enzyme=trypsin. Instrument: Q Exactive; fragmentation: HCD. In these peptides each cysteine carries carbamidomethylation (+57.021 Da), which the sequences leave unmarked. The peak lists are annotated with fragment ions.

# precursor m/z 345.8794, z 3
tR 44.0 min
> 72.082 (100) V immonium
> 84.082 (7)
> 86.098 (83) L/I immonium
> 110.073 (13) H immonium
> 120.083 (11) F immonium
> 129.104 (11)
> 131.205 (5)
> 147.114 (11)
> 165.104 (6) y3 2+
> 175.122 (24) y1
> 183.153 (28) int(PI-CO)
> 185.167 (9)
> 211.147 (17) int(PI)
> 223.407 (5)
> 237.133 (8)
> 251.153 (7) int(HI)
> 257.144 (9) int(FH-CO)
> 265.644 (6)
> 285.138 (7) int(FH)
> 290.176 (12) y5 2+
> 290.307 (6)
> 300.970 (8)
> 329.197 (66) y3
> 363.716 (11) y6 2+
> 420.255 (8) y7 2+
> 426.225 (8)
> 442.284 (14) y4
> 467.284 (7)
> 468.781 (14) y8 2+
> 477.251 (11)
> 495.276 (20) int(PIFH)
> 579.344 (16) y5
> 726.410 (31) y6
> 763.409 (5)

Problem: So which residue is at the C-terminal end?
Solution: The residue is arginine (R).

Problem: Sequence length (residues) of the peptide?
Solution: Length: 9 residues.

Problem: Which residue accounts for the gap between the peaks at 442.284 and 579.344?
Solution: The separation is 137.060, consistent with histidine (H) at residue mass 137.059.

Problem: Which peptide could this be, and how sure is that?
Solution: VPIFHIPGR [0.99]

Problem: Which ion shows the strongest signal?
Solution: Ion: V immonium. m/z: 72.082. Corresponds to the immonium ion of valine.

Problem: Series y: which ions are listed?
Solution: y1, y3, y4, y5, y6, y7 and y8.

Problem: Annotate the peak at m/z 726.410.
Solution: m/z 726.410 is due to y6, that is, the last 6 residues (FHIPGR), charge 1+.

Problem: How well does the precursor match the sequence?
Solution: Compared with the calculated m/z (345.8748), the error amounts to +13.3 ppm.